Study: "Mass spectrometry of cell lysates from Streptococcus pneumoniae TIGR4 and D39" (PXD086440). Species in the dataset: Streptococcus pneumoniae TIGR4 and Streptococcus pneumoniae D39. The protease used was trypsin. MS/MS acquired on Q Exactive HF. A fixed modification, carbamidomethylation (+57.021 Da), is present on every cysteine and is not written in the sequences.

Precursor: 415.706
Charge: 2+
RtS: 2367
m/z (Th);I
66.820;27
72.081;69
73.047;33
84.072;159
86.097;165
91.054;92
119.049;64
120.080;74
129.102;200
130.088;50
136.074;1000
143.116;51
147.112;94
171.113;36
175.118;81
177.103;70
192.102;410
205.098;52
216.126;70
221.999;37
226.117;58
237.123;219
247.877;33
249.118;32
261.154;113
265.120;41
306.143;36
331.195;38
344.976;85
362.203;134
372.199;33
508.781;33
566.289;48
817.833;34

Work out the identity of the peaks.
147.112,y1
261.154,y2
362.203,y3
566.289,y5
265.120,b2
129.102,y1-H2O
130.088,y1-NH3
237.123,a2
177.103,int. GF-CO
205.098,int. GF
306.143,int. TGF
120.080,immonium F
136.074,immonium Y

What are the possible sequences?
{"YTGFTNK": 0.95}

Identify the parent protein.
Large ribosomal subunit protein uL23 (rplW, Q04MN4, Streptococcus pneumoniae), residues 69 to 75.

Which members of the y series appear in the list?
y1, y2, y3 and y5.